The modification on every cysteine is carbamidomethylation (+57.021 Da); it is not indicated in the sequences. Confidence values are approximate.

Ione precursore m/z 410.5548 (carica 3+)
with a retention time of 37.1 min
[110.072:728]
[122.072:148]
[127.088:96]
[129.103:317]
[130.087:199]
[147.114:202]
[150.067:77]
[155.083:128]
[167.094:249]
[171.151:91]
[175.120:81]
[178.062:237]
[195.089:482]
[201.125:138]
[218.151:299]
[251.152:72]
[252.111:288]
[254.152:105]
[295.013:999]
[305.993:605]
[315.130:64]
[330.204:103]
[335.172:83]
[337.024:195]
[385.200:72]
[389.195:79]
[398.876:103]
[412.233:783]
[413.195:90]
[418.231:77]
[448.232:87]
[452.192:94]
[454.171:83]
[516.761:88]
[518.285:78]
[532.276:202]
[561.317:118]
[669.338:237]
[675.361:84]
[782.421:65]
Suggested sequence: GHGPVIHNAEAK
Estimated probability: 99%
Elemental formula: C53H84N18O16
Calculated mass: 1228.6313 Da
Share of listed intensity explained: 53%
Backbone bonds with an ion: 8 of 11
Protein's organism: Homo sapiens
Precursor neutral mass: 1228.643 Da
Order not shown by the fragments: G1-H2, P4-V5, A9-E10
Peak identities: imm. H 110.072; internal-GP-28 127.088; y1-18 129.103; y1-17 130.087; y1 147.114; internal-GP 155.083; a2 167.094; b2 195.089; y2-17 201.125; y2 218.151; internal-IH 251.152; b3 252.111; internal-GPV 254.152; internal-NAE 315.130; y6^2 335.172; y4 418.231; b5 448.232; internal-HNAE 452.192; y10^2 518.285; y5 532.276; b6 561.317; y6 669.338; y7 782.421

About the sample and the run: Organism: Homo sapiens. The method of fragmentation was HCD.